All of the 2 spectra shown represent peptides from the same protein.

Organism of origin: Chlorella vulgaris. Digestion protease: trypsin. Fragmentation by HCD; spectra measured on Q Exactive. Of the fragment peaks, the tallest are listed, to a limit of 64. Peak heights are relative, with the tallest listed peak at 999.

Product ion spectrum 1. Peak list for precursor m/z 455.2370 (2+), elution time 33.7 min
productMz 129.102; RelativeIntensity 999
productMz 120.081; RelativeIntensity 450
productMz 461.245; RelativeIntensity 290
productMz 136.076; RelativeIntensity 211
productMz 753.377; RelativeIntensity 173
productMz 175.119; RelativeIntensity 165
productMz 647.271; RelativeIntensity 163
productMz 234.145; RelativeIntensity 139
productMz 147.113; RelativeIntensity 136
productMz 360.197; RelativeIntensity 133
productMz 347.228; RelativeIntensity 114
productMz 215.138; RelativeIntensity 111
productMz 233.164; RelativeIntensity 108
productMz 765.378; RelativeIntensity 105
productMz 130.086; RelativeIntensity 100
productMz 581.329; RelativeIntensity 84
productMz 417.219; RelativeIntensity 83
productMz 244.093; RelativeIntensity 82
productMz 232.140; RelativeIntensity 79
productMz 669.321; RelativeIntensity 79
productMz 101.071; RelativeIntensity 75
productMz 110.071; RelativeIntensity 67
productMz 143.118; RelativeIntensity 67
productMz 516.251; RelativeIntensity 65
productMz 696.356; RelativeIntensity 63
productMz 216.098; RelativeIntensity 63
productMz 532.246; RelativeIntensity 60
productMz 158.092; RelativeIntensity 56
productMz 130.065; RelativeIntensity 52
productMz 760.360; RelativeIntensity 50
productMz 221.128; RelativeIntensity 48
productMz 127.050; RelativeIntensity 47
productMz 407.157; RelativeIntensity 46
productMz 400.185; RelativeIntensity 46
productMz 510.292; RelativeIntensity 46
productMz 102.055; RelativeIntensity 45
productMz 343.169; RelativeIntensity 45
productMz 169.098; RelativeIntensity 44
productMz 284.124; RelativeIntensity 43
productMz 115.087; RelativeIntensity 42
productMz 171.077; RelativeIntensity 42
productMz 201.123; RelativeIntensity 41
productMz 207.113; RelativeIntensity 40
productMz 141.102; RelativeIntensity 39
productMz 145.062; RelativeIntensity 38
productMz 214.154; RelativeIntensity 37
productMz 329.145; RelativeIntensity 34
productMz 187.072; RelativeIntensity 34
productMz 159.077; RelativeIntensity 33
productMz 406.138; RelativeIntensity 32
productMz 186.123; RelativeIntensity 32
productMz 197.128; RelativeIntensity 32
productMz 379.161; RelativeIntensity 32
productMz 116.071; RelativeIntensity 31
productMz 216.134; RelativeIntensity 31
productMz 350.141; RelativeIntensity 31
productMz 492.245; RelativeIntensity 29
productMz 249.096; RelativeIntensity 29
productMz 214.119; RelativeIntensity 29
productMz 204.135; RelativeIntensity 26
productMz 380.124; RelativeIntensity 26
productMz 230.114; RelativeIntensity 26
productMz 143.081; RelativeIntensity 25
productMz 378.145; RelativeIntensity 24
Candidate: [Carbamidomethyl]-VGDAYLSK
Match probability: 90%
Interpreted peaks:
productMz 129.102; RelativeIntensity 999; ion a1
productMz 120.081; RelativeIntensity 450; ion unknown
productMz 461.245; RelativeIntensity 290; ion unknown
productMz 136.076; RelativeIntensity 211; ion immonium Y
productMz 753.377; RelativeIntensity 173; ion y7
productMz 175.119; RelativeIntensity 165; ion unknown
productMz 647.271; RelativeIntensity 163; ion unknown
productMz 234.145; RelativeIntensity 139; ion y2
productMz 147.113; RelativeIntensity 136; ion y1
productMz 360.197; RelativeIntensity 133; ion unknown
productMz 347.228; RelativeIntensity 114; ion y3
productMz 215.138; RelativeIntensity 111; ion unknown
productMz 233.164; RelativeIntensity 108; ion unknown
productMz 765.378; RelativeIntensity 105; ion unknown
productMz 130.086; RelativeIntensity 100; ion y1-NH3
productMz 581.329; RelativeIntensity 84; ion y5
productMz 417.219; RelativeIntensity 83; ion unknown
productMz 244.093; RelativeIntensity 82; ion int. GDA
productMz 232.140; RelativeIntensity 79; ion unknown
productMz 669.321; RelativeIntensity 79; ion unknown
productMz 101.071; RelativeIntensity 75; ion unknown
productMz 110.071; RelativeIntensity 67; ion unknown
productMz 143.118; RelativeIntensity 67; ion unknown
productMz 516.251; RelativeIntensity 65; ion unknown
productMz 696.356; RelativeIntensity 63; ion y6
productMz 216.098; RelativeIntensity 63; ion unknown
productMz 532.246; RelativeIntensity 60; ion unknown
productMz 158.092; RelativeIntensity 56; ion unknown
productMz 130.065; RelativeIntensity 52; ion unknown
productMz 760.360; RelativeIntensity 50; ion unknown
productMz 221.128; RelativeIntensity 48; ion unknown
productMz 127.050; RelativeIntensity 47; ion unknown
productMz 407.157; RelativeIntensity 46; ion int. GDAY
productMz 400.185; RelativeIntensity 46; ion b4
productMz 510.292; RelativeIntensity 46; ion y4
productMz 102.055; RelativeIntensity 45; ion unknown
productMz 343.169; RelativeIntensity 45; ion unknown
productMz 169.098; RelativeIntensity 44; ion unknown
productMz 284.124; RelativeIntensity 43; ion unknown
productMz 115.087; RelativeIntensity 42; ion unknown
productMz 171.077; RelativeIntensity 42; ion unknown
productMz 201.123; RelativeIntensity 41; ion unknown
productMz 207.113; RelativeIntensity 40; ion unknown
productMz 141.102; RelativeIntensity 39; ion unknown
productMz 145.062; RelativeIntensity 38; ion unknown
productMz 214.154; RelativeIntensity 37; ion unknown
productMz 329.145; RelativeIntensity 34; ion b3
productMz 187.072; RelativeIntensity 34; ion unknown
productMz 159.077; RelativeIntensity 33; ion unknown
productMz 406.138; RelativeIntensity 32; ion unknown
productMz 186.123; RelativeIntensity 32; ion a2
productMz 197.128; RelativeIntensity 32; ion unknown
productMz 379.161; RelativeIntensity 32; ion unknown
productMz 116.071; RelativeIntensity 31; ion unknown
productMz 216.134; RelativeIntensity 31; ion y2-H2O
productMz 350.141; RelativeIntensity 31; ion unknown
productMz 492.245; RelativeIntensity 29; ion unknown
productMz 249.096; RelativeIntensity 29; ion unknown
productMz 214.119; RelativeIntensity 29; ion b2
productMz 204.135; RelativeIntensity 26; ion unknown
productMz 380.124; RelativeIntensity 26; ion unknown
productMz 230.114; RelativeIntensity 26; ion unknown
productMz 143.081; RelativeIntensity 25; ion unknown
productMz 378.145; RelativeIntensity 24; ion unknown

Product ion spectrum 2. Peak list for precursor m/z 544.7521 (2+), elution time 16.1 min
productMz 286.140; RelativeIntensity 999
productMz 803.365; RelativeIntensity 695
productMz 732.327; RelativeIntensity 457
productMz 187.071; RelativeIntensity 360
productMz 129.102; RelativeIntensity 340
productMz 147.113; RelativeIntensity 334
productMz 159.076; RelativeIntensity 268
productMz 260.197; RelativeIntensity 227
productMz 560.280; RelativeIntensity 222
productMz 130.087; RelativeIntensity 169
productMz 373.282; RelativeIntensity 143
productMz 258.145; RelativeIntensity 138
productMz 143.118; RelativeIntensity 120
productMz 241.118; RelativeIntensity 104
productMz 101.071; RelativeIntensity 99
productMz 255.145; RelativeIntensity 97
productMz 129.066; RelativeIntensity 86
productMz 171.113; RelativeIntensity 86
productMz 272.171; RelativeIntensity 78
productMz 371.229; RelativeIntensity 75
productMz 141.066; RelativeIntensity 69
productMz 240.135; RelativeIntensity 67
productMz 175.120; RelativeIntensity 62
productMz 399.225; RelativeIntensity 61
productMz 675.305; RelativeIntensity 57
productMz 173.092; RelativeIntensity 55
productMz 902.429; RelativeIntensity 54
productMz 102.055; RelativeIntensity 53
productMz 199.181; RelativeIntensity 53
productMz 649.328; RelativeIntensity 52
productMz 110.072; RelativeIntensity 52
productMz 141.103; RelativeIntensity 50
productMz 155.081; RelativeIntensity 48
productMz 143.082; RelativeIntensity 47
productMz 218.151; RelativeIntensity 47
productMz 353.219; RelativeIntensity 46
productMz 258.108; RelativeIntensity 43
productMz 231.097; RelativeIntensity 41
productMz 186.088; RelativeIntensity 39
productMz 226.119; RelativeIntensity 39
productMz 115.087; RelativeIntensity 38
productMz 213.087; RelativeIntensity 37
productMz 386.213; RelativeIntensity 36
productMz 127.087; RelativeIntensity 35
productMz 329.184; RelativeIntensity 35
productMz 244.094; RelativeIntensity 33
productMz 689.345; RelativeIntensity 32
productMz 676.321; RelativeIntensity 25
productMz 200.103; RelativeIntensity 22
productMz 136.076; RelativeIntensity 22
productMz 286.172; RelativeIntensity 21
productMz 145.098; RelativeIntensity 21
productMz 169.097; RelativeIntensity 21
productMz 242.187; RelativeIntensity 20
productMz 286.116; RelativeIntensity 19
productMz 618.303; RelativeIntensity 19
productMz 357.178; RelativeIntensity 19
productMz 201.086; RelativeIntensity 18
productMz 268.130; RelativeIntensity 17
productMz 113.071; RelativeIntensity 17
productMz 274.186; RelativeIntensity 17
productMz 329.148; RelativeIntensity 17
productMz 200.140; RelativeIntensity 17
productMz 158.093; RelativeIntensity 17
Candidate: DAVAGDSSNPR
Match probability: 99%
Interpreted peaks:
productMz 286.140; RelativeIntensity 999; ion b3
productMz 803.365; RelativeIntensity 695; ion y8
productMz 732.327; RelativeIntensity 457; ion y7
productMz 187.071; RelativeIntensity 360; ion b2
productMz 129.102; RelativeIntensity 340; ion unknown
productMz 147.113; RelativeIntensity 334; ion unknown
productMz 159.076; RelativeIntensity 268; ion a2
productMz 260.197; RelativeIntensity 227; ion unknown
productMz 560.280; RelativeIntensity 222; ion y5
productMz 130.087; RelativeIntensity 169; ion unknown
productMz 373.282; RelativeIntensity 143; ion unknown
productMz 258.145; RelativeIntensity 138; ion a3
productMz 143.118; RelativeIntensity 120; ion int. AV-CO
productMz 241.118; RelativeIntensity 104; ion unknown
productMz 101.071; RelativeIntensity 99; ion int. AG-CO
productMz 255.145; RelativeIntensity 97; ion y2-NH3
productMz 129.066; RelativeIntensity 86; ion int. AG
productMz 171.113; RelativeIntensity 86; ion int. AV
productMz 272.171; RelativeIntensity 78; ion y2
productMz 371.229; RelativeIntensity 75; ion unknown
productMz 141.066; RelativeIntensity 69; ion unknown
productMz 240.135; RelativeIntensity 67; ion unknown
productMz 175.120; RelativeIntensity 62; ion y1
productMz 399.225; RelativeIntensity 61; ion unknown
productMz 675.305; RelativeIntensity 57; ion y6
productMz 173.092; RelativeIntensity 55; ion unknown
productMz 902.429; RelativeIntensity 54; ion y9
productMz 102.055; RelativeIntensity 53; ion unknown
productMz 199.181; RelativeIntensity 53; ion unknown
productMz 649.328; RelativeIntensity 52; ion unknown
productMz 110.072; RelativeIntensity 52; ion unknown
productMz 141.103; RelativeIntensity 50; ion unknown
productMz 155.081; RelativeIntensity 48; ion unknown
productMz 143.082; RelativeIntensity 47; ion unknown
productMz 218.151; RelativeIntensity 47; ion unknown
productMz 353.219; RelativeIntensity 46; ion unknown
productMz 258.108; RelativeIntensity 43; ion unknown
productMz 231.097; RelativeIntensity 41; ion unknown
productMz 186.088; RelativeIntensity 39; ion unknown
productMz 226.119; RelativeIntensity 39; ion unknown
productMz 115.087; RelativeIntensity 38; ion unknown
productMz 213.087; RelativeIntensity 37; ion unknown
productMz 386.213; RelativeIntensity 36; ion y3
productMz 127.087; RelativeIntensity 35; ion unknown
productMz 329.184; RelativeIntensity 35; ion a4
productMz 244.094; RelativeIntensity 33; ion int. AGD
productMz 689.345; RelativeIntensity 32; ion unknown
productMz 676.321; RelativeIntensity 25; ion unknown
productMz 200.103; RelativeIntensity 22; ion unknown
productMz 136.076; RelativeIntensity 22; ion unknown
productMz 286.172; RelativeIntensity 21; ion unknown
productMz 145.098; RelativeIntensity 21; ion unknown
productMz 169.097; RelativeIntensity 21; ion unknown
productMz 242.187; RelativeIntensity 20; ion unknown
productMz 286.116; RelativeIntensity 19; ion unknown
productMz 618.303; RelativeIntensity 19; ion unknown
productMz 357.178; RelativeIntensity 19; ion b4
productMz 201.086; RelativeIntensity 18; ion unknown
productMz 268.130; RelativeIntensity 17; ion b3-H2O
productMz 113.071; RelativeIntensity 17; ion unknown
productMz 274.186; RelativeIntensity 17; ion unknown
productMz 329.148; RelativeIntensity 17; ion y6-H2O 2+
productMz 200.140; RelativeIntensity 17; ion unknown
productMz 158.093; RelativeIntensity 17; ion y1-NH3

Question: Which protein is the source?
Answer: Uncharacterized protein (D9Q98_002316, A0A9D4TW54).

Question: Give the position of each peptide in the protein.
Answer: DAVAGDSSNPR (46-56), VGDAYLSK (72-79).

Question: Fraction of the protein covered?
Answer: They cover 19% of the protein, 19 of its 101 residues.